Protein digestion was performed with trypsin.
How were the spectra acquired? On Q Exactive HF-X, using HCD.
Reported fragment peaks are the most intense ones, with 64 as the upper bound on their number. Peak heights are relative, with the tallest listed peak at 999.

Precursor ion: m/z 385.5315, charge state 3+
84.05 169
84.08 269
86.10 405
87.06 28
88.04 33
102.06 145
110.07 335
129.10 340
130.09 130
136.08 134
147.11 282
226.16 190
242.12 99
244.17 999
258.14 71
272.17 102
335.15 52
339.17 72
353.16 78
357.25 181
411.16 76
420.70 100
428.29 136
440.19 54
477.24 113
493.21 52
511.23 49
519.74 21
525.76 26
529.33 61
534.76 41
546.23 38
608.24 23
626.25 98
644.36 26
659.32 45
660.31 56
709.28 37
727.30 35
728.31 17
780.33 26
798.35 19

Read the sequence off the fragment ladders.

The precursor sits at m/z 385.5315 with charge 3+, so the neutral mass is 1153.573 Da.

The y series is read from the C-terminus and starts from water plus a proton (19.018):
y1 147.11: +128.09 = K
y2 244.17: +97.06 = P
y3 357.25: +113.08 = L/I
y4 428.29: +71.04 = A
y5 529.33: +101.04 = T
y6 644.36: +115.03 = D
Between the last y ion and the whole peptide (MH+): 510.22 = an open gap

b ladder from the N-terminus, baseline proton = 1.007:
b? 353.16: +352.15 = an open gap
b? 440.19: +87.03 = S
b? 511.23: +71.04 = A
b? 626.25: +115.02 = D
b? 727.30: +101.05 = T

So far the sequence reads [352.15]SADTALPK, with masses in place of the unread parts. L is written for L/I.

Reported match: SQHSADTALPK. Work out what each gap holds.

SQH accounts for the 352.15 gap (calc. 352.150).
Peptide mass: 1153.573 Da (calculated).

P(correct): 99%
Identified fragments:
| m/z | ion |
|---|---|
| 84.05 | imm Q-NH3 |
| 84.08 | imm K-NH3 |
| 86.10 | imm L/I |
| 88.04 | imm D |
| 110.07 | imm H |
| 129.10 | y1-H2O |
| 130.09 | y1-NH3 |
| 147.11 | y1 |
| 226.16 | y2-H2O |
| 244.17 | y2 |
| 335.15 | b3-H2O |
| 353.16 | b3 |
| 357.25 | y3 |
| 411.16 | internal HSAD |
| 428.29 | y4 |
| 440.19 | b4 |
| 493.21 | b5-H2O |
| 511.23 | b5 |
| 525.76 | y10-NH3²⁺ |
| 529.33 | y5 |
| 608.24 | b6-H2O |
| 626.25 | b6 |
| 644.36 | y6 |
| 709.28 | b7-H2O |
| 727.30 | b7 |
| 780.33 | b8-H2O |